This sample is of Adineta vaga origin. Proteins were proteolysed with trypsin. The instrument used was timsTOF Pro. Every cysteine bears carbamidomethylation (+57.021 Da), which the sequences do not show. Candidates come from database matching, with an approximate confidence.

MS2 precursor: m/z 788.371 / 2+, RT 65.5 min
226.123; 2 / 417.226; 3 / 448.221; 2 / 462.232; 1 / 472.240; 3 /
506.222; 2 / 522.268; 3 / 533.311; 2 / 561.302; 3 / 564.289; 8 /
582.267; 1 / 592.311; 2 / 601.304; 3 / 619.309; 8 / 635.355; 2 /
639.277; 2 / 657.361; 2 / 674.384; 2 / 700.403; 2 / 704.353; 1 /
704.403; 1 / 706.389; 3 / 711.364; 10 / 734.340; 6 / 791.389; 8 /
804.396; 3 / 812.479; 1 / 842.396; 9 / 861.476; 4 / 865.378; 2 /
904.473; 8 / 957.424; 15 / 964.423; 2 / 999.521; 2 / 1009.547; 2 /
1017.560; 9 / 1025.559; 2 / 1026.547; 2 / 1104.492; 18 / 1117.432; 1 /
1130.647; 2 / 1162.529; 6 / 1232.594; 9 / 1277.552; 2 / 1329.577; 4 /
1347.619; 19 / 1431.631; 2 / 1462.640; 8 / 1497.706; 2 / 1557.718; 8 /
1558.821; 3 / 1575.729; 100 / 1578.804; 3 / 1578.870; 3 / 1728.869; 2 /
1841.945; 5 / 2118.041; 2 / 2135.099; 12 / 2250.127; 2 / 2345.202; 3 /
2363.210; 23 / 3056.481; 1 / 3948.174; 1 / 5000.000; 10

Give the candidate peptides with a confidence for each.
LDDKFDMFFNQR
Reliability: 99%

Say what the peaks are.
[(417.226, "y3"), (564.289, "y4"), (711.364, "y5"), (842.396, "y6"), (957.424, "y7"), (1104.492, "y8"), (1232.594, "y9"), (1347.619, "y10"), (1462.640, "y11"), (472.240, "b4"), (619.309, "b5"), (734.340, "b6"), (865.378, "b7"), (601.304, "b5-H2O"), (1575.729, "p"), (506.222, "int DDKF")]

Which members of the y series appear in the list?
y3, y4, y5, y6, y7, y8, y9, y10 and y11.